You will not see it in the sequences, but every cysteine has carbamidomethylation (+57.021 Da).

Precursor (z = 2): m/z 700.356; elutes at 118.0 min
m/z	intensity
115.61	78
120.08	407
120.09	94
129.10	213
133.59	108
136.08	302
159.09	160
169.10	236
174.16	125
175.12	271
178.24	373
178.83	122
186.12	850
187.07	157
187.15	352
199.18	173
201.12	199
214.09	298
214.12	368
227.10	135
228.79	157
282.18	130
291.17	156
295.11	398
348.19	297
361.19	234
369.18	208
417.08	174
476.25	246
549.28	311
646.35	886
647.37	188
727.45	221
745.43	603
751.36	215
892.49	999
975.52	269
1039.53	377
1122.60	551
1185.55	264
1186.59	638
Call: NVFM[+15.9949]FVGLQGSGK, very strong
Modified residues: oxidation on M4; Molecular formula: C63H98N16O18S; Calculated mass: 1398.6966 Da; Explained intensity: 58%; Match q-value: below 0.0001; Order taken from the database: N1-V2, G7-L8, S11-K13
Labelled peaks:
- immonium F, 120.08
- y1-H2O, 129.10
- a2, 186.12
- b2, 214.12
- y3, 291.17
- FM[+15.9949] internal, 295.11
- y4, 348.19
- b3, 361.19
- y5, 476.25
- y7, 646.35
- y8, 745.43
- y9, 892.49
- y10, 1039.53
- y11-CH4SO, 1122.60
- y11, 1186.59

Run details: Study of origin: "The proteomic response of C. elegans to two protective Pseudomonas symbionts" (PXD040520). The biological source of the sample is Caenorhabditis elegans. The sample: material: whole body; genotype: wild type; treatment: Escherichia coli OP50 (control); time: 12 h post L4 (young adult); medium: peptone-free medium plates. Proteolysis was carried out with trypsin. For these measurements the instrument was Orbitrap Fusion Lumos and fragmentation was done by HCD.